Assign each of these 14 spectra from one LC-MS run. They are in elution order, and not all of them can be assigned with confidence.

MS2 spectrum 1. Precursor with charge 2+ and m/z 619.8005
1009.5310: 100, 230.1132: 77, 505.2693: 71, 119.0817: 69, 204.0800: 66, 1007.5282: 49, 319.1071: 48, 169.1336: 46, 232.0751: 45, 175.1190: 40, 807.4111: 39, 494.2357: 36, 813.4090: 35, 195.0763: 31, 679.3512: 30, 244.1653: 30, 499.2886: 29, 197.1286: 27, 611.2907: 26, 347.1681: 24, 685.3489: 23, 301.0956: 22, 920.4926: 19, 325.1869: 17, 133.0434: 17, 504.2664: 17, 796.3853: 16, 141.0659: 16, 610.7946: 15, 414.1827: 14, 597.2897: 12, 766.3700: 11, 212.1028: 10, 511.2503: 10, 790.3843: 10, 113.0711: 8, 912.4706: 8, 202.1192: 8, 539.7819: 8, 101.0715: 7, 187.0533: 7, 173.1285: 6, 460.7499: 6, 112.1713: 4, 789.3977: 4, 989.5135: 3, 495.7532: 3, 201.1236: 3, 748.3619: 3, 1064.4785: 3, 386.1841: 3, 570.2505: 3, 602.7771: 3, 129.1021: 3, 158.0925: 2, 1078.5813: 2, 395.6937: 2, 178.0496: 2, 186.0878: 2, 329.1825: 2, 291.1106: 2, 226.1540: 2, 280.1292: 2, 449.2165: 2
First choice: C[+57.0215]ASLQK[+57.0215]FGDR
ID confidence: likely
Runners-up: n/a
Precursor neutral mass: 1237.586 Da
Labelled peaks: 101.0715 [imm. Q] | 133.0434 [a1] | 158.0925 [y1-NH3] | 173.1285 [internal SL-CO] | 175.1190 [y1] | 201.1236 [internal SL] | 204.0800 [a2] | 232.0751 [b2] | 291.1106 [a3] | 301.0956 [b3-H2O] | 319.1071 [b3] | 329.1825 [internal SLQ] | 347.1681 [y3] | 395.6937 [y6-NH3++] | 414.1827 [b4-H2O] | 460.7499 [y7++] | 494.2357 [y4] | 495.7532 [y8-NH3++] | 504.2664 [y8++] | 539.7819 [y9++] | 610.7946 [parent-H2O++] | 611.2907 [parent-NH3++] | 679.3512 [y5] | 789.3977 [y6-H2O] | 790.3843 [y6-NH3] | 807.4111 [y6] | 920.4926 [y7] | 989.5135 [y8-H2O] | 1007.5282 [y8] | 1064.4785 [b9]

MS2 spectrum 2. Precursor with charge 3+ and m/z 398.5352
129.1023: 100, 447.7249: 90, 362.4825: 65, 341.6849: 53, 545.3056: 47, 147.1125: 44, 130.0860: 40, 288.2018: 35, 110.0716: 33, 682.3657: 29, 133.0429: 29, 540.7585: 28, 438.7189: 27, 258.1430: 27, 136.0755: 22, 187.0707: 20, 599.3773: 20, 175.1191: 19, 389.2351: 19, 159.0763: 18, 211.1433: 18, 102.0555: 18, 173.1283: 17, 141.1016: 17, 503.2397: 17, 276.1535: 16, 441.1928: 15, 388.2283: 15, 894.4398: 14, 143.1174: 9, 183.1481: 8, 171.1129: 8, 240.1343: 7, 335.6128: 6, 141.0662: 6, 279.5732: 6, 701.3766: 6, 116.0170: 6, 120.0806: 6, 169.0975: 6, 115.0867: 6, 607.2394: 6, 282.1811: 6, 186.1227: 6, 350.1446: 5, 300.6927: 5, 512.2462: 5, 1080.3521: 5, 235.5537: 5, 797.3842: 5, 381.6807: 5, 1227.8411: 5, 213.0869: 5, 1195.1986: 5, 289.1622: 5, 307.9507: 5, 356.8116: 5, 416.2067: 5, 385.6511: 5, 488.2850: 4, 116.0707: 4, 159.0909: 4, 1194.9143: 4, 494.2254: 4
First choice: LGEPN[+0.9840]HGAEIR
ID confidence: confident
Runners-up: n/a
Modifications: deamidation on N5 | Chemical formula: C50H80N16O18 | Error: +0.1 ppm | Precursor neutral mass: 1192.584 Da | Order taken from the database: A8-E9
Labelled peaks: 102.0555 [imm. E] | 110.0716 [imm. H] | 143.1174 [a2] | 171.1129 [b2] | 175.1191 [y1] | 288.2018 [y2] | 341.6849 [y6++] | 350.1446 [internal PN[+0.9840]H] | 438.7189 [y8-H2O++] | 447.7249 [y8++] | 488.2850 [y4] | 494.2254 [b5-H2O] | 503.2397 [y9-H2O++] | 512.2462 [y9++] | 540.7585 [y10++] | 545.3056 [y5] | 682.3657 [y6] | 797.3842 [y7] | 894.4398 [y8]

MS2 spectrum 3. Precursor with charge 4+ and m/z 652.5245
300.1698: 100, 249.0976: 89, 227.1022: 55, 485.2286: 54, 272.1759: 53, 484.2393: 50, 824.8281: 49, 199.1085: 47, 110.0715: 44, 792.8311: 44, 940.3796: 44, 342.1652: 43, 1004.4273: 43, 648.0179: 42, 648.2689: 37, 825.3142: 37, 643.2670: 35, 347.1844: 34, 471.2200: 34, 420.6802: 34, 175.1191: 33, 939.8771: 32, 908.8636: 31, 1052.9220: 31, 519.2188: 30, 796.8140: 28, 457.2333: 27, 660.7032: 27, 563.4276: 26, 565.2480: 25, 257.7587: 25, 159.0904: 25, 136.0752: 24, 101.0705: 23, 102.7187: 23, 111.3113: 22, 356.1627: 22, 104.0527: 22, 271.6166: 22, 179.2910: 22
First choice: QHVHPEETGGNDRYC[+57.0215]NM[+15.9949]MMQR with an M+1 precursor
ID confidence: unlikely
Runners-up: QHVHPEETGGNDRYC[+57.0215]NMM[+15.9949]MQR with an M+1 precursor [unlikely]; QHVHPEETGGNDRYC[+57.0215]NMMM[+15.9949]QR with an M+1 precursor [unlikely]
Precursor neutral mass: 2606.069 Da (M+1 peak)
Labelled peaks, assuming the first: 101.0705 [a1] | 104.0527 [imm. M] | 110.0715 [imm. H] | 136.0752 [imm. Y] | 175.1191 [y1] | 199.1085 [internal PE-CO] | 227.1022 [internal PE] | 249.0976 [b2-NH3] | 347.1844 [b3-H2O] | 356.1627 [b6-NH3++] | 484.2393 [b4-H2O] | 485.2286 [b4-NH3] | 648.0179 [parent-NH3++++] | 648.2689 [parent-NH3++++ 13C] | 792.8311 [y13-CH4SO++] | 824.8281 [y13++] | 939.8771 [y15++] | 940.3796 [y15++ 13C] | 1052.9220 [y17++]

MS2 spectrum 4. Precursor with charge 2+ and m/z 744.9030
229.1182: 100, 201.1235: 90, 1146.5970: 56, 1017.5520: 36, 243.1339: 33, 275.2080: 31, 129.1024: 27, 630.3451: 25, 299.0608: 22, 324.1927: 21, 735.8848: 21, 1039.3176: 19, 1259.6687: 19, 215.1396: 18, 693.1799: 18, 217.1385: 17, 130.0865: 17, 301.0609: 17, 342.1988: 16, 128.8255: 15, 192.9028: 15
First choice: EVLESLNEEAVKK with an M+1 precursor
ID confidence: probable
Runners-up: n/a
Modifications: none | Chemical formula: C64H110N16O24 | Precursor neutral mass: 1487.791 Da (M+1 peak) | Order taken from the database: E1-V2, S5-V11
Labelled peaks: 129.1024 [y1-H2O] | 130.0865 [y1-NH3] | 201.1235 [a2] | 215.1396 [internal LE-CO] | 229.1182 [b2] | 243.1339 [internal LE] | 275.2080 [y2] | 324.1927 [b3-H2O] | 342.1988 [b3] | 630.3451 [y11++] | 735.8848 [parent-NH3++] | 1017.5520 [y9] | 1146.5970 [y10] | 1259.6687 [y11]

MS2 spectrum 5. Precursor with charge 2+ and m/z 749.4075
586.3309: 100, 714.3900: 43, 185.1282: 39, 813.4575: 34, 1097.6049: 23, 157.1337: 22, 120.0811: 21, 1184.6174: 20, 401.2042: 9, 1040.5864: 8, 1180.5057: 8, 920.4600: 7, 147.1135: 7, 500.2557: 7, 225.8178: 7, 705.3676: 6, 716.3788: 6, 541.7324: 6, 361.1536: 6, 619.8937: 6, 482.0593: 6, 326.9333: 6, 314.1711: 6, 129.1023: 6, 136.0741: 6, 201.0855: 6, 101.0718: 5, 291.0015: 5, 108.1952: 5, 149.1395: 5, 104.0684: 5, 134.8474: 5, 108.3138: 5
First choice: LAESGGGLVQPGGSLR
ID confidence: probable
Runners-up: n/a
Modifications: none | Chemical formula: C63H108N20O22 | Error: +3.8 ppm | Precursor neutral mass: 1496.800 Da | Order taken from the database: L1-A2, G6-L8, P11-R16
Labelled peaks: 101.0718 [imm. Q] | 157.1337 [a2] | 185.1282 [b2] | 201.0855 [internal AE] | 314.1711 [b3] | 401.2042 [b4] | 586.3309 [y6] | 714.3900 [y7] | 813.4575 [y8] | 1040.5864 [y11] | 1097.6049 [y12]

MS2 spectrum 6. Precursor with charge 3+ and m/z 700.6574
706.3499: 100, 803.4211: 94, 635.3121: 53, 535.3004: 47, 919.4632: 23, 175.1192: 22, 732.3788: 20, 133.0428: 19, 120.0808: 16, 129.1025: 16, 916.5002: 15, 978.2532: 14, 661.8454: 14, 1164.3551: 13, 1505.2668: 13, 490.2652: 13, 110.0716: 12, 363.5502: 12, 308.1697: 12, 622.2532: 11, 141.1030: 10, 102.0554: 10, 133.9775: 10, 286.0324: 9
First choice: HAVSFM[+15.9949]TC[+57.0215]TQNVAPDTFR with an M+2 precursor
ID confidence: probable
Runners-up: n/a
Modifications: oxidation on M6 and carbamidomethylation on C8 | Chemical formula: C89H136N26O29S2 | Precursor neutral mass: 2098.950 Da (M+2 peak) | Order taken from the database: H1-V3, S4-Q10, N11-V12, P14-F17
Labelled peaks: 110.0716 [imm. H] | 120.0808 [imm. F] | 133.0428 [imm. C(cam)] | 175.1192 [y1] | 308.1697 [b3] | 635.3121 [y5] | 706.3499 [y6] | 919.4632 [y8]

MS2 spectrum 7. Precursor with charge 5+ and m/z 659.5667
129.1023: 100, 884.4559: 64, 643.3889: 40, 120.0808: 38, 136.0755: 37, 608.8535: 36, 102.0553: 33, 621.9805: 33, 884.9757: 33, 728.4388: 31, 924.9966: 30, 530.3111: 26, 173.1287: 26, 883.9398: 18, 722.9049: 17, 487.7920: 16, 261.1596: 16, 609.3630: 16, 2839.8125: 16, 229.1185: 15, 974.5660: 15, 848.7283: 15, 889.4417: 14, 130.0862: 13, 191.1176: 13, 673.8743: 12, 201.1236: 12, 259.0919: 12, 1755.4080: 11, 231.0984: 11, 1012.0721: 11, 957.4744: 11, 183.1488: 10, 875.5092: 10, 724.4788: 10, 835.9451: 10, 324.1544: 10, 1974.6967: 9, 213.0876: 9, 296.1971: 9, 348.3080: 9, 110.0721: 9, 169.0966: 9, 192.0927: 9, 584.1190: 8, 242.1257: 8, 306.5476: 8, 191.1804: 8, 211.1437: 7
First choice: LSLKPALTEESVKEPPEVEEIVFPRQLSK with an M+1 precursor
ID confidence: probable
Runners-up: n/a
Modifications: none | Chemical formula: C149H246N36O47 | Precursor neutral mass: 3292.797 Da (M+1 peak) | Order taken from the database: L1-S2, L3-P15, P16-E17, V18-E19, E20-I21, P24-K29
Labelled peaks: 102.0553 [imm. E] | 120.0808 [imm. F] | 129.1023 [y1-H2O] | 130.0862 [y1-NH3] | 173.1287 [a2] | 201.1236 [b2] | 296.1971 [b3-H2O] | 324.1544 [internal EPP] | 487.7920 [y8++] | 608.8535 [y10++] | 722.9049 [y12++] | 728.4388 [y6] | 835.9451 [y14++] | 875.5092 [y7] | 924.9966 [b17++] | 974.5660 [y8]

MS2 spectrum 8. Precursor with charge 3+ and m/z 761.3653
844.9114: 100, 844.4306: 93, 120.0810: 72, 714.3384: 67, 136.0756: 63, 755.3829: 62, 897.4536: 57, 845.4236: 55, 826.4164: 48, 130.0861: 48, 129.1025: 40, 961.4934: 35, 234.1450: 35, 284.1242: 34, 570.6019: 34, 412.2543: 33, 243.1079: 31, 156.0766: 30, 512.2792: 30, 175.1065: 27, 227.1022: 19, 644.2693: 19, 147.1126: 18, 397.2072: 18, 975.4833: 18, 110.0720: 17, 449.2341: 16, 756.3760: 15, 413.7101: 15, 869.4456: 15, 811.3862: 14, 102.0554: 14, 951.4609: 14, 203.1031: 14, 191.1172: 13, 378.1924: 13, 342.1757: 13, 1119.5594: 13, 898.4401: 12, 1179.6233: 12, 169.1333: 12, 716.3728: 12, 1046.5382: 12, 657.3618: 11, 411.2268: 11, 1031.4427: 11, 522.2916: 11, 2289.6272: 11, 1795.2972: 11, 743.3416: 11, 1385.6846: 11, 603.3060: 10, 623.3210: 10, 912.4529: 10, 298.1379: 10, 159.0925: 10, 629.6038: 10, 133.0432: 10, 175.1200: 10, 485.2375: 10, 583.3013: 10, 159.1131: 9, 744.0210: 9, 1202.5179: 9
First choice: VDRDVEPGTLC[+57.0215]DVAGWGIVSH
ID confidence: probable
Runners-up: n/a
Modifications: carbamidomethylation on C11 | Chemical formula: C98H152N28O33S | Error: -2.5 ppm | Precursor neutral mass: 2281.074 Da | Order taken from the database: V1-E6, G8-T9, L10-V13, G15-W16, G17-I18
Labelled peaks: 102.0554 [imm. E] | 110.0720 [imm. H] | 133.0432 [imm. C(cam)] | 156.0766 [y1] | 159.0925 [imm. W] | 243.1079 [y2] | 284.1242 [internal EPG] | 342.1757 [y3] | 378.1924 [y7++] | 413.7101 [y8++] | 485.2375 [b9++] | 512.2792 [y5] | 644.2693 [internal PGTLC[+57.0215]D] | 714.3384 [b6] | 755.3829 [y7] | 811.3862 [b7] | 826.4164 [y8] | 951.4609 [b9-H2O]

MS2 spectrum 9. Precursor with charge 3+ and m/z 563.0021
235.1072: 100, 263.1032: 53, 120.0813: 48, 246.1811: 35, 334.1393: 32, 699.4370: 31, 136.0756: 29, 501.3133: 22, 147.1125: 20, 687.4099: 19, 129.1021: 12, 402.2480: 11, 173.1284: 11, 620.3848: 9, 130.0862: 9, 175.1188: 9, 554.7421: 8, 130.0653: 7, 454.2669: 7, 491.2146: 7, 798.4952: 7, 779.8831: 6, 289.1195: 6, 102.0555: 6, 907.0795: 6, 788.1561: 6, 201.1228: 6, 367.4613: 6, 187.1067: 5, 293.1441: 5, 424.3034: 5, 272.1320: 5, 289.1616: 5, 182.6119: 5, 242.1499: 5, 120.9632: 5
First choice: DFALLSLQVPLKDVK with an M+1 precursor
ID confidence: confident
Runners-up: n/a
Modifications: none | Chemical formula: C79H132N18O22 | Precursor neutral mass: 1685.984 Da (M+1 peak) | Order taken from the database: D1-F2, L5-V9, P10-D13
Labelled peaks: 120.0813 [imm. F] | 129.1021 [y1-H2O] | 130.0862 [y1-NH3] | 147.1125 [y1] | 173.1284 [internal LS-CO] | 201.1228 [internal LS] | 235.1072 [a2] | 242.1499 [internal LQ] | 246.1811 [y2] | 263.1032 [b2] | 334.1393 [b3] | 454.2669 [internal PLKD] | 620.3848 [y11++] | 699.4370 [y6]

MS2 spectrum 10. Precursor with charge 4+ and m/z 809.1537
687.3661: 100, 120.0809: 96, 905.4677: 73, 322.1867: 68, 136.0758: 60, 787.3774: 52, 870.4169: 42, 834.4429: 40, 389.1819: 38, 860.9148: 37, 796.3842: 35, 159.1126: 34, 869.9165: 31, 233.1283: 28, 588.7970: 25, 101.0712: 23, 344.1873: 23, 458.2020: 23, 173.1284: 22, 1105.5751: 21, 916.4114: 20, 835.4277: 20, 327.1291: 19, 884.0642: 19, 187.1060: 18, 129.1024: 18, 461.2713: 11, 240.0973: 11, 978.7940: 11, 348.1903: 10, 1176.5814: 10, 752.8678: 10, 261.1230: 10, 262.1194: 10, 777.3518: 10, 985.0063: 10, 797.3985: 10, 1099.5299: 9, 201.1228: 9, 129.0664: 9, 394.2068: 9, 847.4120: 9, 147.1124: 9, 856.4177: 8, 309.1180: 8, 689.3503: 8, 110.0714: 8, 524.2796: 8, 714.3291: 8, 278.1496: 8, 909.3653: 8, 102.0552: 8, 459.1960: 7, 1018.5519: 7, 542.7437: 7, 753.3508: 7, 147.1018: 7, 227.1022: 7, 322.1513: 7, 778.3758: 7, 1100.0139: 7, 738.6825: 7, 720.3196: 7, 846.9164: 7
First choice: FNVLHWHIVDDQSFPYQSIAFPELSNK with an M+2 precursor
ID confidence: confident
Runners-up: n/a
Modifications: none | Chemical formula: C152H215N37O42 | Precursor neutral mass: 3232.586 Da (M+2 peak) | Order taken from the database: F1-N2, V3-W6, H7-I8, V9-Q12, P15-Q17, P22-E23, S25-N26
Labelled peaks: 101.0712 [imm. Q] | 102.0552 [imm. E] | 110.0714 [imm. H] | 120.0809 [imm. F] | 129.1024 [y1-H2O] | 136.0758 [imm. Y] | 147.1124 [y1] | 173.1284 [internal SI-CO] | 201.1228 [internal SI] | 227.1022 [internal PE] | 233.1283 [internal PY-CO] | 261.1230 [internal PY] | 262.1194 [b2] | 344.1873 [y6++] | 348.1903 [y3] | 389.1819 [internal PYQ] | 461.2713 [y4] | 524.2796 [b8++] | 687.3661 [y6] | 738.6825 [b18+++] | 752.8678 [b12++] | 787.3774 [b13-H2O++] | 796.3842 [b13++] | 797.3985 [b6] | 834.4429 [y7] | 860.9148 [b14-H2O++] | 869.9165 [b14++] | 870.4169 [b14++ 13C] | 905.4677 [y8] | 1018.5519 [y9] | 1105.5751 [y10]

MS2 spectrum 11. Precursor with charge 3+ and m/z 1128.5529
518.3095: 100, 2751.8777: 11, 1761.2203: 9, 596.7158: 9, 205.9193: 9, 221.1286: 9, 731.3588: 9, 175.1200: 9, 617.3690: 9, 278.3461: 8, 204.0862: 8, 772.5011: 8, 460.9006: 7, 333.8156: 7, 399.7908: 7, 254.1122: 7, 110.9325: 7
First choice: FTSQPEPSSVYAGNSAILNC[+57.0215]EVNADLVPFVR with an M+2 precursor
ID confidence: possible
Runners-up: n/a
Precursor neutral mass: 3382.637 Da (M+2 peak)
Labelled peaks: 175.1200 [y1] | 221.1286 [a2] | 518.3095 [y4] | 617.3690 [y5]

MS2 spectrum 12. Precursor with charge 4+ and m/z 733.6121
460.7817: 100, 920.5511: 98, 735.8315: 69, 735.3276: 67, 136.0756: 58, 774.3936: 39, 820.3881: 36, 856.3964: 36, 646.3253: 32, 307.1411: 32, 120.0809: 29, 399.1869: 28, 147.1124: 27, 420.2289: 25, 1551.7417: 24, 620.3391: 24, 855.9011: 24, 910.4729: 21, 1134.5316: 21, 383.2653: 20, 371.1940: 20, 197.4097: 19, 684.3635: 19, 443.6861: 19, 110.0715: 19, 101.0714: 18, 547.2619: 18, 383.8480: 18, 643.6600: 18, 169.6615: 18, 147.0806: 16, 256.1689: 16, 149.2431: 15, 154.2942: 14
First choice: HQNTFLHDSFQNVAAVC[+57.0215]DLLSIIC[+57.0215]K with an M+1 precursor
ID confidence: probable
Runners-up: n/a
Modifications: carbamidomethylation on C17 and carbamidomethylation on C24 | Chemical formula: C128H200N36O39S2 | Precursor neutral mass: 2930.419 Da (M+1 peak) | Order taken from the database: H1-L6, H7-N12, V13-A14, V16-L20, S21-I22
Labelled peaks: 101.0714 [imm. Q] | 110.0715 [imm. H] | 120.0809 [imm. F] | 147.1124 [y1] | 307.1411 [y2] | 371.1940 [b6++] | 420.2289 [y3] | 547.2619 [b14+++] | 620.3391 [y5] | 735.3276 [b12++] | 735.8315 [b12++ 13C] | 820.3881 [b14++] | 855.9011 [b15++] | 856.3964 [b15++ 13C]

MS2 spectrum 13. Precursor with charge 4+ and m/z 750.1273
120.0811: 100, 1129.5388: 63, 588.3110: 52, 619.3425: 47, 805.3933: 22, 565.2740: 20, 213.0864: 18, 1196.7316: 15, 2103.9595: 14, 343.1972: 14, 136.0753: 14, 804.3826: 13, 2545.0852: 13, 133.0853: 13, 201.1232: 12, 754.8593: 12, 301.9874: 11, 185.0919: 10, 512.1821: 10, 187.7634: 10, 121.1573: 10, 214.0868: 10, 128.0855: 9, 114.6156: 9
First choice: KDVYLPSSIFQDDFVIPDISEPGTWK with an M+1 precursor
ID confidence: possible
Runners-up: n/a
Precursor neutral mass: 2996.480 Da (M+1 peak)
Labelled peaks: 120.0811 [imm. F] | 136.0753 [imm. Y] | 185.0919 [internal PS] | 201.1232 [internal SI] | 213.0864 [internal PD] | 343.1972 [b3] | 565.2740 [y10++] | 588.3110 [y5] | 619.3425 [b5] | 754.8593 [b13++] | 804.3826 [y7] | 805.3933 [y7 13C] | 1129.5388 [y10]

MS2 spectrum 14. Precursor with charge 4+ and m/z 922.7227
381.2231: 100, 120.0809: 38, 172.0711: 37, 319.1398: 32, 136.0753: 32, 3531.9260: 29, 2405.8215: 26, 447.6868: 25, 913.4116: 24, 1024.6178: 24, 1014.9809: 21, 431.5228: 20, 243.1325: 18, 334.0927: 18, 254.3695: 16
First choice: GNFLAANDRELDC[+57.0215]DVLQLEYVGGISMLIVVPHK with an M+2 precursor
ID confidence: possible
Runners-up: GNFLAAN[+0.9840]DRELDC[+57.0215]DVLQLEYVGGISMLIVVPHK with an M+1 precursor [unlikely]
Precursor neutral mass: 3686.862 Da (M+2 peak)
Labelled peaks, assuming the first: 120.0809 [imm. F] | 136.0753 [imm. Y] | 172.0711 [b2] | 243.1325 [internal EL] | 319.1398 [b3] | 381.2231 [y3]

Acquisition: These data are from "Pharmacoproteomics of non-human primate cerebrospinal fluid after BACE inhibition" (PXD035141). The sample derives from Macaca mulatta. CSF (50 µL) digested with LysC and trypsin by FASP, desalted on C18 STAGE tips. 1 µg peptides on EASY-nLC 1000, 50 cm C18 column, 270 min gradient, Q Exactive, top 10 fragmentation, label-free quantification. Experimental condition: material: cerebrospinal fluid. The peptides come from proteins digested with trypsin. Fragmentation was carried out by HCD, with Q Exactive as the instrument.